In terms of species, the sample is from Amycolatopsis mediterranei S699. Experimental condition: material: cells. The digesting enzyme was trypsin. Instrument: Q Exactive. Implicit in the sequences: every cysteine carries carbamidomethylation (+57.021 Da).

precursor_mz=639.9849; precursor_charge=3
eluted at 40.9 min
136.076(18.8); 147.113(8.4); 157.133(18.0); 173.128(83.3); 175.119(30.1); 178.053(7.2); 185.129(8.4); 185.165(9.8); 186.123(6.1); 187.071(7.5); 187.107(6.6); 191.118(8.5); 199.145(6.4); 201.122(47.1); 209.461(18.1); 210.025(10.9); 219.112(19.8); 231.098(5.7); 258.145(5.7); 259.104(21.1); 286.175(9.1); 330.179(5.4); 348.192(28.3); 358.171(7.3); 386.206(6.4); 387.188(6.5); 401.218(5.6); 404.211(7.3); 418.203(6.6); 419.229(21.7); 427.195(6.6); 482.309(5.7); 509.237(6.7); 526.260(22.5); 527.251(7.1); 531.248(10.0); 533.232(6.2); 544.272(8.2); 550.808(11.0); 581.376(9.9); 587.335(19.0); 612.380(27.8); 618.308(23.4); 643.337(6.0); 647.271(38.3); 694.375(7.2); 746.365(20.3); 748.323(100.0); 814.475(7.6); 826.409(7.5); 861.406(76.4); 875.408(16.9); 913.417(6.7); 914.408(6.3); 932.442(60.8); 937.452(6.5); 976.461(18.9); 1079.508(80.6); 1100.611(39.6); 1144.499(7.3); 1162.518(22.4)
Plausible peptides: {"SGNVSVVLGETEQDVQEK": 0.99}
Monoisotopic mass: 1916.9327 Da
Error: +0.1 ppm
Explained intensity: 20%
Neutral mass: 1916.933 Da
Peaks accounted for: 147.113 -> y1; 258.145 -> y2-H2O; 259.104 -> b3; 330.179 -> a4; 358.171 -> b4; 386.206 -> y3-H2O; 387.188 -> y3-NH3; 404.211 -> y3; 427.195 -> b5-H2O; 526.260 -> b6-H2O; 527.251 -> b6-NH3; 544.272 -> b6; 618.308 -> y5; 643.337 -> b7; 746.365 -> y6; 875.408 -> y7; 976.461 -> y8; 1144.499 -> y10-H2O; 1162.518 -> y10
Probably mixed in: SIFALTNDQDR, 2+, precursor 640.32. Ions: 175.119 -> y1; 201.122 -> b2; 348.192 -> b3; 418.203 -> y3; 419.229 -> b4; 533.232 -> y4; 647.271 -> y5; 748.323 -> y6; 861.406 -> y7; 932.442 -> y8; 1079.508 -> y9